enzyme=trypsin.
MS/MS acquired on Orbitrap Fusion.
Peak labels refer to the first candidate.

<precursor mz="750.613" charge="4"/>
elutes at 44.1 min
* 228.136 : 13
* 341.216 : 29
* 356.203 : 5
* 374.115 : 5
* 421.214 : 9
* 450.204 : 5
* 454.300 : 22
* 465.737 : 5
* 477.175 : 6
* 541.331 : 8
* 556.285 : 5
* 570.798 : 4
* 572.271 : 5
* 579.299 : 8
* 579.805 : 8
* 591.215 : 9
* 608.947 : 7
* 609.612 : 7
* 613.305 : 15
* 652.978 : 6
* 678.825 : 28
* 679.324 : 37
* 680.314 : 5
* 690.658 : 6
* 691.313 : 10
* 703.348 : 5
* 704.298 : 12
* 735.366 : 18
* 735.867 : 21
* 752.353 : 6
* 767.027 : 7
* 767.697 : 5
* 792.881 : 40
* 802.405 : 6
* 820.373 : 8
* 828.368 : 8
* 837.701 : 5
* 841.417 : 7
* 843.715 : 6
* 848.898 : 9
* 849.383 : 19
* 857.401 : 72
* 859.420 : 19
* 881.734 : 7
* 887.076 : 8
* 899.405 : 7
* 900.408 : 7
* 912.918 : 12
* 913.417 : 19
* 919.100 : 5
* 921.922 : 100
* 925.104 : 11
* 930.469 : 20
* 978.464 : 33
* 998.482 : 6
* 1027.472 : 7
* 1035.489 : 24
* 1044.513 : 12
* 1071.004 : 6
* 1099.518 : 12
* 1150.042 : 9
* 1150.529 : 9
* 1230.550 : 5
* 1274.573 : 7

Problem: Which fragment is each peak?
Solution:
691.313	y5
828.368	y6 +H
899.405	y7 +A
450.204	y7(2+)
998.482	y8 +V
556.285	y9(2+) +L
613.305	y10(2+) +N
678.825	y11(2+) +M
735.366	y12(2+) +I
792.881	y13(2+) +D
857.401	y14(2+) +E
921.922	y15(2+) +E
978.464	y16(2+) +L
1035.489	y17(2+) +N
690.658	y17(3+)
1071.004	y18(2+) +A
1099.518	y19(2+) +G
1150.042	y20(2+) +T
767.027	y20(3+)
820.373	y21(3+) +C(+57.02)
849.383	y22(3+) +S
887.076	y23(3+) +I
228.136	b2 +VQ
341.216	b3 +I
454.300	b4 +I
541.331	b5 +S
802.405	b7 +C(+57.02)T
859.420	b8 +G
930.469	b9 +A
1044.513	b10 +N
848.898	y14-NH3(2+)
912.918	y15-H2O(2+)
913.417	y15-NH3(2+)
841.417	b8-H2O
1027.472	b10-NH3
374.115	int EED
679.324	y11(2+) iso1
735.867	y12(2+) iso1
900.408	y7 iso1

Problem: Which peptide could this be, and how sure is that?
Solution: VQIISC(+57.02)TGANLEEDIMNLVAHSHYER
How sure: 99%
Alternatives: none

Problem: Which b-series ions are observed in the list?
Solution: b2, b3, b4, b5, b7, b8, b9 and b10.

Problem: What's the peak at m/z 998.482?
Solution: Ion y8 is the peak at m/z 998.482: the last 8 residues (VAHSHYER), charge 1+.

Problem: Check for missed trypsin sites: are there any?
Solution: No missed sites.

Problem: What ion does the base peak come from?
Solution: The peak at m/z 921.922 comes from y15(2+), that is, the last 15 residues (EEDIMNLVAHSHYER), charge 2+.